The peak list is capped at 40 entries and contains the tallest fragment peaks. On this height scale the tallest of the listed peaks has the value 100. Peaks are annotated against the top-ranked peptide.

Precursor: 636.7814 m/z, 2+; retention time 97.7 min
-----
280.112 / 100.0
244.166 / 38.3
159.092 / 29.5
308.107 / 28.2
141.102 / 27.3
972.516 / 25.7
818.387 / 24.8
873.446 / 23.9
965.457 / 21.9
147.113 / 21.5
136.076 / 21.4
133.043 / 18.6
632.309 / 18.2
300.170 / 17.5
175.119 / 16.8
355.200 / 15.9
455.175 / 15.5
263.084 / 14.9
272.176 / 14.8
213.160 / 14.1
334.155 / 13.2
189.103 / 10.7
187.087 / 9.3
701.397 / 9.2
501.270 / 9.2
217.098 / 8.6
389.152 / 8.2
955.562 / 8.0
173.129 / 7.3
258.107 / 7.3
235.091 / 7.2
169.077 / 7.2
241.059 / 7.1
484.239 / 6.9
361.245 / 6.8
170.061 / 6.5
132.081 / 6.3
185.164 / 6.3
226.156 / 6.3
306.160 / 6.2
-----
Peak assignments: 133.04: a_1; 147.11: y_1; 159.09: immonium W; 226.16: y_2-H2O; 244.17: y_2; 258.11: internal-QE; 280.11: a_2; 306.16: internal-FW-CO; 308.11: b_2; 334.16: internal-FW; 355.20: y_3-H2O; 389.15: internal-MQE; 455.18: b_3; 484.24: y_4-NH3; 501.27: y_4; 632.31: y_5; 818.39: y_6; 965.46: y_7
First choice: C(+57.02)FFWMQEPK
Conf.: 0.99
Share of listed intensity explained: 58%
Backbone bonds with an ion: 6 of 8
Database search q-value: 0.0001
Order not fixed by the main ion series: C1-F2, Q6-E7

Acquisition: Material from Bombyx mori was analysed. Recorded for this sample: material: whole animal; time: egg, freshly laid (white); stage: egg. The protein sample was treated with trypsin for digestion. The instrument in this experiment was Orbitrap Exploris 480; ions were fragmented by HCD.